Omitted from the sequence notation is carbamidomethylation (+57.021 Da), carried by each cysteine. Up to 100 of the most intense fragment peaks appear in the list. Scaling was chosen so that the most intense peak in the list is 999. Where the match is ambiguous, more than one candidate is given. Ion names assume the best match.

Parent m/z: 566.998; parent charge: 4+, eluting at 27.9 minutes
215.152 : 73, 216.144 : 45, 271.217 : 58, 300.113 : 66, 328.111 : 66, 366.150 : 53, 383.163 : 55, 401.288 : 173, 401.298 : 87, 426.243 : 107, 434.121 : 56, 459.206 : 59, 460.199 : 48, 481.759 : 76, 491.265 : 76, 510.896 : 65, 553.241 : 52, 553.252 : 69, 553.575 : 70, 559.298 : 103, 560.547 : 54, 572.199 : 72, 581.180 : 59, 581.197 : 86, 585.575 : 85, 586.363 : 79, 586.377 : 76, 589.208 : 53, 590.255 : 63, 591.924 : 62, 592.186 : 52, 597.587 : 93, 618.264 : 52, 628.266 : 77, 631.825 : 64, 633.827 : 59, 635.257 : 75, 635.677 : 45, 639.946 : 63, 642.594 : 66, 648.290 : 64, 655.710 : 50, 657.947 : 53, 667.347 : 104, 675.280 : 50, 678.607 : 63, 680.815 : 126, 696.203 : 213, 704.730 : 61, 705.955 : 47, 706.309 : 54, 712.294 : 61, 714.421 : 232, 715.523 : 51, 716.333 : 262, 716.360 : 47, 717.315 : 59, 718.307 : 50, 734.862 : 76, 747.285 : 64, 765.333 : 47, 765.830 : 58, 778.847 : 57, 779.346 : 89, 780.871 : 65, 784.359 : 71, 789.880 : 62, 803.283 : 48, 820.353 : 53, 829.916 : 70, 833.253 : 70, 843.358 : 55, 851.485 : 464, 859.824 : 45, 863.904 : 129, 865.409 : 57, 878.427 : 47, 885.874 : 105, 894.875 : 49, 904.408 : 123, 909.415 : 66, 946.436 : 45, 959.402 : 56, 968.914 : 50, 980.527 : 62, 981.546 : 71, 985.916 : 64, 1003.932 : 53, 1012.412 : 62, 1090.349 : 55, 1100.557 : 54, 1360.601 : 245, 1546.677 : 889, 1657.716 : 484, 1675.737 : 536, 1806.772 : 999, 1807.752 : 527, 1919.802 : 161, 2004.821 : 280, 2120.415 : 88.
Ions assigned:
401.288: y3
426.243: y7++
459.206: b4
481.759: y8-H2O++
559.298: y9++
560.547: b13+++
581.180: internal AY[Phospho]HE
586.363: y5
590.255: b5
680.815: y10++
714.421: y6
716.333: y11++
765.333: y12-NH3++
765.830: y12-NH3++ isotope
851.485: y7
894.875: y14-H2O++
959.402: y15-H2O++
980.527: y8
1100.557: y9-NH3
1360.601: y10
1546.677: y12
1657.716: y13-H2O
1675.737: y13
1806.772: y14
2004.821: y16-H2O
Call: LESEMEDAY[Phospho]HEHQANLLR
Reliability: 99%
Mods: phosphorylation on Y9
Intensity explained: 50%
From protein: Splicing factor, proline- and glutamine-rich (SFPQ, P23246)
Location: 519-536
Taxon: Homo sapiens
Precursor neutral mass: 2263.963 Da
Residues the ladder does not order: L1-E4, A14-N15, L16-R18

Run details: Sample from Homo sapiens. Experimental condition: strain: HEK293T; material: cell lysate; extract: TiO2 phosphopeptide enrichment. Protein cleavage by trypsin.